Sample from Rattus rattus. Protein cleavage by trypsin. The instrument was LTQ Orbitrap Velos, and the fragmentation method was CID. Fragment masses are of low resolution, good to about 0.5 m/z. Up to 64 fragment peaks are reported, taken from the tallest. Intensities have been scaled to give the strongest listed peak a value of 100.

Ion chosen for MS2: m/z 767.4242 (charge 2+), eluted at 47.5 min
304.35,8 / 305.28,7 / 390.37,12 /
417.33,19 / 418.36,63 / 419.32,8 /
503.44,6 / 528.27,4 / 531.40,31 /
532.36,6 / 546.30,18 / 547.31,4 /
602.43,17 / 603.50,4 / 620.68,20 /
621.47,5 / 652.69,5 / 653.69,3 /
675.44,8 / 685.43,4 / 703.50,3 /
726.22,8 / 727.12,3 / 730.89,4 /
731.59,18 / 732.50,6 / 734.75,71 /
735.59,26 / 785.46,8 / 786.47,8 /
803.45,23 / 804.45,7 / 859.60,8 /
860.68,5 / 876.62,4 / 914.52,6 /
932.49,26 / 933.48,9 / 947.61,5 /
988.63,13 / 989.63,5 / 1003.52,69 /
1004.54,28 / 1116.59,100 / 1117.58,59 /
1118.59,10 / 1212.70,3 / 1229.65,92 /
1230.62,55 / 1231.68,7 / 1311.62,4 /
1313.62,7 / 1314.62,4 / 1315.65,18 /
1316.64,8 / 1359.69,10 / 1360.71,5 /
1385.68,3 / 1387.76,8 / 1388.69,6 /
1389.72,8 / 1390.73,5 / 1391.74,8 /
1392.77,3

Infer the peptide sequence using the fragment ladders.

Precursor m/z 767.4242, charge 2+, neutral mass 1532.834 Da.

The y ladder begins at 19.018 (water plus a proton) and is read from the C-terminus:
y2 304.35: +285.33 = a mass that would fit E + R, or V + W
y3 417.33: +112.98 = L/I
y4 546.30: +128.97 = E
y5 675.44: +129.14 = E
y6 803.45: +128.01 = Q
y7 932.49: +129.04 = E
y8 1003.52: +71.03 = A
y9 1116.59: +113.07 = L/I
Subtract the last y ion from the whole peptide (MH+): 417.25 = L/I with the terminal +304.21

b ions, from the N-terminus, starting at a proton (1.007):
b1 418.36: +417.35 = L/I with the terminal +304.21
b2 531.40: +113.04 = L/I
b3 602.43: +71.03 = A
b4 731.59: +129.16 = E
b5 859.60: +128.01 = Q
b6 988.63: +129.03 = E
b? 1359.69: +371.06 = a gap of unknown composition
Last b -> MH+ - H2O (whole peptide): 156.14 = R

Given the precursor mass, the b ion at 1359.69 and the y ion at 304.35 break bonds that are 129.19 apart: E

The spectrum is assigned to [iTRAQ8plex]-LLAEQEELER, calculated mass 1532.835 Da. The mass differences alone cannot distinguish L from I.

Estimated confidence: 99%
Fragment ions: 1116.59 [y9], 1003.52 [y8], 418.36 [b1], 531.40 [b2], 1004.54 [y8 13C], 932.49 [y7], 803.45 [y6], 417.33 [y3], 546.30 [y4], 731.59 [b4], 602.43 [b3], 988.63 [b6], 390.37 [a1], 1359.69 [b9], 933.48 [y7 13C], 675.44 [y5], 859.60 [b5], 419.32 [b1 13C], 786.47 [y6-NH3], 304.35 [y2], 785.46 [y6-H2O], 804.45 [y6 13C], 732.50 [b4 13C], 503.44 [a2], 914.52 [y7-H2O], 532.36 [b2 13C], 1360.71 [b9 13C], 989.63 [b6 13C], 860.68 [b5 13C], 603.50 [b3 13C], 547.31 [y4 13C], 528.27 [y4-H2O], 703.50 [a4], 1212.70 [b8-H2O]